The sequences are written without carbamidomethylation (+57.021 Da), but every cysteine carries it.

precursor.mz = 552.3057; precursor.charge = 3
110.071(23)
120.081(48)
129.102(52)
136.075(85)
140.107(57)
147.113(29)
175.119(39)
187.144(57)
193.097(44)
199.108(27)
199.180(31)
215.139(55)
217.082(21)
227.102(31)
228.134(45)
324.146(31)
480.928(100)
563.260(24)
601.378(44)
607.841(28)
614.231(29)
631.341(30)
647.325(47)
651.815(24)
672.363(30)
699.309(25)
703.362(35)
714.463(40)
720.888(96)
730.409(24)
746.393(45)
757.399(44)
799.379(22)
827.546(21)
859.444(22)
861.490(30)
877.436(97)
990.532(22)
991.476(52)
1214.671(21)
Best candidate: LTPEEEEILNK[+56.0262]KR (confidence 0.50) or LTPEEEEILNKK[+56.0262]R (confidence 0.35)
Protein match: Small ribosomal subunit protein eS8 (RPS8, P62241)
Residues: 129-141
Organism: Homo sapiens
Precursor neutral mass: 1653.895 Da
Marked peaks for the leading candidate: {"175.119": "y1", "601.378": "y4", "714.463": "y5", "827.546": "y6", "1214.671": "y9", "607.841": "y9^2+", "672.363": "y10^2+", "720.888": "y11^2+", "480.928": "y11^3+", "215.139": "b2", "187.144": "a2", "614.231": "internal PEEEE"}

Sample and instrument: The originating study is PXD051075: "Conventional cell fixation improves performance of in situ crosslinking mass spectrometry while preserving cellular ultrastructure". The study's record names Escherichia coli and Homo sapiens. Sample details: strain: A549; material: cells; treatment: no fixation; dose: 1 mM labeling reagent; time: 30 min labeling; medium: Ham's F-12K with 10% FBS. Cleaved with trypsin. Recorded with HCD fragmentation (instrument: Orbitrap Eclipse).